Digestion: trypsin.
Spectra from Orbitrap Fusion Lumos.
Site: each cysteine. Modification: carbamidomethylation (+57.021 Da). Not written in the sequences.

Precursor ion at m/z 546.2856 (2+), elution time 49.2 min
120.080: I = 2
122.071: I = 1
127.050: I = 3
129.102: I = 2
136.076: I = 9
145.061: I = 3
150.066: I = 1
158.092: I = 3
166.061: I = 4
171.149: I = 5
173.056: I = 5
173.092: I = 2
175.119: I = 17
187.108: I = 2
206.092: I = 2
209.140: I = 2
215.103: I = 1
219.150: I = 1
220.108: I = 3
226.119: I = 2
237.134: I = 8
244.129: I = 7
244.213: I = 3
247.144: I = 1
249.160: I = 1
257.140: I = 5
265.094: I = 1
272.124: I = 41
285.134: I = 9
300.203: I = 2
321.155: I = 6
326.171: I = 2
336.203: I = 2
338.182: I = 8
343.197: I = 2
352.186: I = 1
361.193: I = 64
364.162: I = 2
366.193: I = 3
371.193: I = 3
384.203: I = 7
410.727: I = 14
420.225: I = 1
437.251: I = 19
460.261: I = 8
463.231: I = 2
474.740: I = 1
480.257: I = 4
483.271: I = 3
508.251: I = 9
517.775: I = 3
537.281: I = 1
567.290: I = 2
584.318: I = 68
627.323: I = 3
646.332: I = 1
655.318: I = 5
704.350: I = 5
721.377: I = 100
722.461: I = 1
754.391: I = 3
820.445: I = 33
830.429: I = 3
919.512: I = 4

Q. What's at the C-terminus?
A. Arginine (R)

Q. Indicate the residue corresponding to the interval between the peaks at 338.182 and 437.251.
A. The spacing comes out at 99.069. That corresponds to valine (V), residue mass 99.068.

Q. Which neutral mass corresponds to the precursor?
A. Applying (m/z − 1.00728) × 2 yields 1090.557 Da.

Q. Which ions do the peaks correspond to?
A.
120.080  imm F
136.076  imm Y
145.061  a(2)
158.092  y(1)-NH3
173.056  b(2)
175.119  y(1)
187.108  DV-CO internal
209.140  VH-CO internal
215.103  DV internal
219.150  FV-CO internal
237.134  VH internal
244.129  a(3)
247.144  FV internal
257.140  HF-CO internal
272.124  b(3)
285.134  HF internal
321.155  y(2)-NH3
336.203  VVH internal
338.182  y(2)
343.197  a(4)
361.193  y(5)++
371.193  b(4)
384.203  VHF internal
410.727  y(6)++
420.225  y(3)-NH3
437.251  y(3)
460.261  y(7)++
480.257  a(5)
483.271  VVHF internal
508.251  b(5)
517.775  y(8)++
537.281  parent-H2O++
567.290  y(4)-NH3
584.318  y(4)
627.323  a(6)
655.318  b(6)
704.350  y(5)-NH3
721.377  y(5)
754.391  b(7)
820.445  y(6)
919.512  y(7)

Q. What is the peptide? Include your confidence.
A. GDVVHFVYR
Chance of being right: 99%